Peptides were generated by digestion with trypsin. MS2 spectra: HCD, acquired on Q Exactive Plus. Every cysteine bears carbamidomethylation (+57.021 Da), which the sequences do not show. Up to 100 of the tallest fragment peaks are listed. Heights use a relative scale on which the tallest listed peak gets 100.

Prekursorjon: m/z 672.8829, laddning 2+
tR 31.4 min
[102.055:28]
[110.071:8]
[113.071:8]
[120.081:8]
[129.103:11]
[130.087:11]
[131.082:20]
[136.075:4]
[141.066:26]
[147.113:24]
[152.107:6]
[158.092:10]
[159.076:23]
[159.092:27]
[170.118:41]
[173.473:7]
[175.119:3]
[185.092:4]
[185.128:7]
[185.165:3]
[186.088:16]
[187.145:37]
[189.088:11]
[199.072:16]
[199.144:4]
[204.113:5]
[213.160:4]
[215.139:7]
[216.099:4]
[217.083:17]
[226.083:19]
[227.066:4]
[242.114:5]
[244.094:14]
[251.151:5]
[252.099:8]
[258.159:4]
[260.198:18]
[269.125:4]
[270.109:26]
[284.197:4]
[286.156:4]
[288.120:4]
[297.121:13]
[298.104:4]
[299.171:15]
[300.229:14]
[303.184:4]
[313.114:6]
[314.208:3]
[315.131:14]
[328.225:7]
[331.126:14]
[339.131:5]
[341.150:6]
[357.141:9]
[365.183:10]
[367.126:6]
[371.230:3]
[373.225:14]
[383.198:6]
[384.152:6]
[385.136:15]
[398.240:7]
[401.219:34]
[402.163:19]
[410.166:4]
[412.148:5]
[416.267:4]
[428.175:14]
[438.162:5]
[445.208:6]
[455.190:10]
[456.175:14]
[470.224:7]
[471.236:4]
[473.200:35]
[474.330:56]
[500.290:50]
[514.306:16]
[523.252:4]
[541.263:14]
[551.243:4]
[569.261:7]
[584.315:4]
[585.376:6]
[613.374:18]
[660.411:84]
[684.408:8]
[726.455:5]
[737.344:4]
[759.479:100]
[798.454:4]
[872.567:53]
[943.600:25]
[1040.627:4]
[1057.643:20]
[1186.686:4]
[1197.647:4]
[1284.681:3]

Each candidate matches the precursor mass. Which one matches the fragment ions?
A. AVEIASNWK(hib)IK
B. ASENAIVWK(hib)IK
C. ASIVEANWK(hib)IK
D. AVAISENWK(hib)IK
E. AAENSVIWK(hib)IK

Chosen: B (ASENAIVWK(hib)IK). b and y ion matches: 4 for A, 13 for B, 7 for C, 4 for D and 6 for E.

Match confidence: 0.90
Marked peaks:
m/z 102.055: immonium E
m/z 129.103: y1-H2O
m/z 130.087: y1-NH3
m/z 131.082: a2
m/z 141.066: b2-H2O
m/z 147.113: y1
m/z 158.092: int NA-CO
m/z 159.076: b2
m/z 159.092: immonium W
m/z 185.128: int AI
m/z 185.165: int IV-CO
m/z 186.088: int NA
m/z 189.088: int SE-CO
m/z 199.072: int SE-H2O
m/z 213.160: int IV
m/z 216.099: int EN-CO
m/z 217.083: int SE
m/z 226.083: int EN-H2O
m/z 244.094: int EN
m/z 258.159: int VW-CO
m/z 260.198: y2
m/z 270.109: b3-H2O
m/z 284.197: int AIV
m/z 286.156: int VW
m/z 288.120: b3
m/z 297.121: int ENA-H2O
m/z 299.171: int NAI
m/z 300.229: int K(hib)I-CO
m/z 313.114: int SEN-H2O
m/z 315.131: int ENA
m/z 328.225: int K(hib)I
m/z 331.126: int SEN
m/z 373.225: int WK(hib)-CO
m/z 384.152: b4-H2O
m/z 385.136: b4-NH3
m/z 398.240: int NAIV
m/z 401.219: int WK(hib)
m/z 402.163: b4
m/z 445.208: a5
m/z 455.190: b5-H2O
m/z 456.175: b5-NH3
m/z 473.200: b5
m/z 474.330: y3
m/z 500.290: int VWK(hib)
m/z 514.306: int WK(hib)I
m/z 569.261: b6-NH3
m/z 613.374: int IVWK(hib)
m/z 660.411: y4
m/z 759.479: y5
m/z 872.567: y6
m/z 943.600: y7
m/z 1057.643: y8
m/z 1186.686: y9